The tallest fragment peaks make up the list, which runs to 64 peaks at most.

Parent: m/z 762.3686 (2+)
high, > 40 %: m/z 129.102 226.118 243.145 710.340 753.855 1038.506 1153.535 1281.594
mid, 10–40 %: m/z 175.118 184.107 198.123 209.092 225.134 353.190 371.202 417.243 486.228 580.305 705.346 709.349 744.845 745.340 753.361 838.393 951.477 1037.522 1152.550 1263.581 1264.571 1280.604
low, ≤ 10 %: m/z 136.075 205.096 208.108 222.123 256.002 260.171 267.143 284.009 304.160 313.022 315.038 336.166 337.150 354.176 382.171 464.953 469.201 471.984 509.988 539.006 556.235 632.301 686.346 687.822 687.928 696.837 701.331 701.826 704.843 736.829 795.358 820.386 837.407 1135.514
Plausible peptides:
* NKQDSLQ[+0.9840]EYLER [99%]
Mods: deamidation on Q7; Elemental formula: C64H102N18O25; Intensity explained: 69%; From protein: Thioredoxin domain-containing protein 3 (NME8, Q8N427); Residues: 269-280; Protein's organism: Homo sapiens
Marked peaks: 136.075 imm Y; 175.118 y1; 225.134 b2-H2O; 226.118 b2-NH3; 243.145 b2; 304.160 y2; 353.190 b3-H2O; 354.176 b3-NH3; 371.202 b3; 417.243 y3; 469.201 b4-NH3; 486.228 b4; 556.235 b5-NH3; 580.305 y4; 686.346 b6; 696.837 y11-NH3^2; 705.346 y11^2; 709.349 y5; 753.361 p-H2O^2; 753.855 p-NH3^2; 820.386 y6-H2O; 838.393 y6; 951.477 y7; 1038.506 y8; 1135.514 y9-H2O; 1153.535 y9; 1263.581 y10-H2O; 1264.571 y10-NH3; 1281.594 y10

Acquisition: The sample originates from Homo sapiens. Proteolysis was carried out with trypsin. The experiment used HCD for fragmentation.